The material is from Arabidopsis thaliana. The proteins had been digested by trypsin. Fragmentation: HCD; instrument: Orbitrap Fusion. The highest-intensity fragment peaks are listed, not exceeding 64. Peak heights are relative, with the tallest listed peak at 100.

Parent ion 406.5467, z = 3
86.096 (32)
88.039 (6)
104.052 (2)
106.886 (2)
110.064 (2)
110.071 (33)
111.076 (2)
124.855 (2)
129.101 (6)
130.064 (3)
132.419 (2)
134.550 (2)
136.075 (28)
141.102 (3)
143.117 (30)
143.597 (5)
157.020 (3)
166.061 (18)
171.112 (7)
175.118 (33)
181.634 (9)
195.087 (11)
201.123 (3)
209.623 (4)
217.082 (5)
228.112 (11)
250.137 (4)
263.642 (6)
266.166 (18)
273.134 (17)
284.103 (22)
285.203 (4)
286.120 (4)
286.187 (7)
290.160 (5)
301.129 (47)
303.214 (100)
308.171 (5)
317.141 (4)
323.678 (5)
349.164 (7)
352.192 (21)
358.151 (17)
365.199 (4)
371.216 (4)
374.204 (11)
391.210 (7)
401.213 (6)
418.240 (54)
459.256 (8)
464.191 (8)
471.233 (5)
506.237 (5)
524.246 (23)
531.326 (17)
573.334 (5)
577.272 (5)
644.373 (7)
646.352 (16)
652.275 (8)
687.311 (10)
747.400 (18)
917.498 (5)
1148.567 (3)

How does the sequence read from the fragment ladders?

At charge 3+, a precursor m/z of 406.5467 gives a neutral mass of 1216.618 Da.

In the y series, reading runs from the C-terminus and begins at water plus a proton (19.018):
y1 175.118: +156.100 = R
y2 303.214: +128.096 = K
y3 418.240: +115.026 = D
y4 531.326: +113.086 = L/I
y5 646.352: +115.026 = D
y6 747.400: +101.048 = T
y8 917.498: +170.098 = tentatively A + V, or G + L/I, order unknown
How far from the last y ion to MH+? 300.13 = tentatively H + Y, or N + W, order unknown

b series, N-terminal residue first, counted from a proton (1.007):
b2 301.129: +300.122 = tentatively H + Y, or N + W, order unknown
b3 358.151: +57.022 = G
b4 471.233: +113.082 = L/I
b6 687.311: +216.078 = tentatively C + L/I, or D + T, or E + S, order unknown

That gives <gap 300.122>GLTDLDKR; these steps do not settle the rest. L stands for leucine or isoleucine, which have the same mass.

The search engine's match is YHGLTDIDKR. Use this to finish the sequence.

300.122: YH, 300.122 by calculation
The whole peptide comes to 1216.620 Da, against 1216.618 measured.

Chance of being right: 0.99
Assigned peaks:
ion	m/z
L/I immonium	86.10
D immonium	88.04
H immonium	110.07
Y immonium	136.08
int(GL-CO)	143.12
y2-NH3(2+)	143.60
int(GL)	171.11
y1	175.12
int(HG)	195.09
y3(2+)	209.62
int(TD)	217.08
y4(2+)	266.17
a2	273.13
y2-H2O	285.20
y2-NH3	286.19
b2	301.13
y2	303.21
int(HGL)	308.17
y5(2+)	323.68
y9(3+)	352.19
b3	358.15
y6-H2O(2+)	365.20
y6(2+)	374.20
y3-NH3	401.21
y3	418.24
y8(2+)	459.26
b4	471.23
y4	531.33
y5	646.35
b6	687.31
y6	747.40
y8	917.50